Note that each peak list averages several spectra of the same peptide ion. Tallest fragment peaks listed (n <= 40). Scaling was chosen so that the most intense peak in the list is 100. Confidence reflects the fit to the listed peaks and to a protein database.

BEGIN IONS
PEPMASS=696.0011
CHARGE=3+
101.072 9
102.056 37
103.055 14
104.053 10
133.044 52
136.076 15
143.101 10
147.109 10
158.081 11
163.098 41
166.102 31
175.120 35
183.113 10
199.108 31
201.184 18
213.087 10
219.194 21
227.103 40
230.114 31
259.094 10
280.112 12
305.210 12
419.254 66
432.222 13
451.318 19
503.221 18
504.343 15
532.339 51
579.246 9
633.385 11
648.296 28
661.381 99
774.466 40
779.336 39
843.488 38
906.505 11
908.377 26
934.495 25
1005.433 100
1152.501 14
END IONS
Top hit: [iTRAQ8plex]-NLELC[Carbamidomethyl]FPEMSEQER
Est. probability: 99%
Modified residues: an iTRAQ 8-plex tag on the N-terminus and carbamidomethylation on C5
Elemental formula: C81[13C]7H140N23[15N]O30S2
Theoretical neutral mass: 2084.9814 Da
Share of listed intensity explained: 72%
Bonds covered: 11 of 13
From protein: Lipid A biosynthesis lauroyltransferase (lpxL, P0ACV0)
Location: 62-75
Protein's organism: Escherichia coli
Order taken from the database: S10-E11, Q12-E13
Ion assignments: 101.072: immonium Q | 102.056: immonium E | 104.053: immonium M | 133.044: immonium C(cam) | 175.120: y1 | 199.108: int PE-CO | 227.103: int PE | 305.210: whole tag | 419.254: b1 | 432.222: y3 | 503.221: y8^2+ | 504.343: a2 | 532.339: b2 | 633.385: a3 | 648.296: y5 | 661.381: b3 | 774.466: b4 | 779.336: y6 | 906.505: a5 | 908.377: y7 | 934.495: b5 | 1005.433: y8 | 1152.501: y9

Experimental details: The sample was obtained from Escherichia coli. Fragmentation was done with HCD.